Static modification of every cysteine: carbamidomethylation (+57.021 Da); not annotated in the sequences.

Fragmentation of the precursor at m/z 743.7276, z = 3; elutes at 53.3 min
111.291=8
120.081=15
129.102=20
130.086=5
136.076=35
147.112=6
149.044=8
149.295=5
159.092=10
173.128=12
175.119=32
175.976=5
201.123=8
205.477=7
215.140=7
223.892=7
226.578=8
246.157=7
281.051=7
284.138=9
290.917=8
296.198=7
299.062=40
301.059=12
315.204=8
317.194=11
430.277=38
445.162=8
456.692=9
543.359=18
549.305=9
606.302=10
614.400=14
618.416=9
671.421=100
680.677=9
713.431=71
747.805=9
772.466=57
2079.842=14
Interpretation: GKEDPWNSITSGALTGAILAAR selected as M+1 - probable
Calculated monoisotopic mass: 2227.1597 Da
Explained intensity: 47%
Backbone bonds with an ion: 8 of 21
Protein match: Mitochondrial import inner membrane translocase subunit Tim17-A (TIMM17A, Q99595)
Position in protein: 85-106
Precursor neutral mass: 2228.161 Da (M+1 peak)
Stretches of unproven order: G1-L14
Matched peaks: y(7) = 671.421, y(8) = 772.466, y(4) = 430.277, y(1) = 175.119, y(5) = 543.359, y(6) = 614.400, int. SI-28 = 173.128, y(3) = 317.194, imm(W) = 159.092, int. PW = 284.138, int. SI = 201.123, y(2) = 246.157, int. IT = 215.140

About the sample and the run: Sample origin: Homo sapiens. Protein cleavage by trypsin. Fragmentation used: HCD.